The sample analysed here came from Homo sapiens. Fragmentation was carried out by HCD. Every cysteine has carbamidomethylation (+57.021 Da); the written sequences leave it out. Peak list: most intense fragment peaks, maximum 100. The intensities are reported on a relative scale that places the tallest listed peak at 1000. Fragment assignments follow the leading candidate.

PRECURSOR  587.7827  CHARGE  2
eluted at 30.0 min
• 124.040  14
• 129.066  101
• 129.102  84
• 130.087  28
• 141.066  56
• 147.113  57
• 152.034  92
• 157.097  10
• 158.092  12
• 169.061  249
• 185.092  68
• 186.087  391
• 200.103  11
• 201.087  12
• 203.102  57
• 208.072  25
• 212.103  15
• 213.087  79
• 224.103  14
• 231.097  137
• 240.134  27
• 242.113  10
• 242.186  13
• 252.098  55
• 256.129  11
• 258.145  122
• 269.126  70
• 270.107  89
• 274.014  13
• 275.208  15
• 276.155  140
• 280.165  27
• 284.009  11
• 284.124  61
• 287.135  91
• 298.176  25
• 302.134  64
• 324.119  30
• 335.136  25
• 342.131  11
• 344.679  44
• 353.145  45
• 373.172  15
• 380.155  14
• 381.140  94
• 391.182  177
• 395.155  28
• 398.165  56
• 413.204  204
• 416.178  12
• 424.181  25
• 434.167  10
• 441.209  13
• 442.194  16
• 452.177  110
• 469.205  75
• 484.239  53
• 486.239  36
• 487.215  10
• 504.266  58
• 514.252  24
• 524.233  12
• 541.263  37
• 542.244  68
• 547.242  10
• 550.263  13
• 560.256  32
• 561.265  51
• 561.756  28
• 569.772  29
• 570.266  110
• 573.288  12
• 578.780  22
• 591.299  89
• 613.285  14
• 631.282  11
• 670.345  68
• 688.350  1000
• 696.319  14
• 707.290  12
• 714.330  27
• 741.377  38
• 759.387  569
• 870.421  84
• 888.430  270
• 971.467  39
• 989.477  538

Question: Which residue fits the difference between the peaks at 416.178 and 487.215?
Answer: Measured gap 71.037 versus residue mass 71.037: a match to alanine (A).

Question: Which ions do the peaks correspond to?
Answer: y(1) at 147.113, y(2) at 276.155, y(3) at 391.182, y(4) at 504.266, y(5) at 591.299, y(6) at 688.350, y(6)++ at 344.679, y(7) at 759.387, y(8) at 888.430, y(9) at 989.477, b(2) at 186.087, b(3) at 287.135, b(4) at 416.178, b(5) at 487.215, y(1)-H2O at 129.102, y(1)-NH3 at 130.087, y(2)-H2O at 258.145, y(3)-H2O at 373.172, y(5)-H2O at 573.288, y(6)-H2O at 670.345, y(7)-H2O at 741.377, y(8)-H2O at 870.421, y(9)-H2O at 971.467, y(9)-H2O++ at 486.239, y(10)-H2O++ at 550.263, b(2)-NH3 at 169.061, b(3)-H2O at 269.126, b(3)-NH3 at 270.107, b(4)-H2O at 398.165, b(5)-H2O at 469.205, a(2) at 158.092, precursor-H2O++ at 578.780, int(PS-CO) at 157.097, int(PS) at 185.092, int(EA) at 201.087, int(TE-CO) at 203.102, int(TE-H2O) at 213.087, int(TE) at 231.097, int(APS) at 256.129, int(PSI-H2O) at 280.165, int(TEA-H2O) at 284.124, int(PSI) at 298.176, int(TEA) at 302.134, int(PSID) at 413.204, int(PSIDE) at 542.244

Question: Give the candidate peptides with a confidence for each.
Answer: GQTEAPSIDEK [0.99]

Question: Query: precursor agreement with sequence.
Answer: The mass error is -0.4 ppm, as the calculated m/z is 587.7829.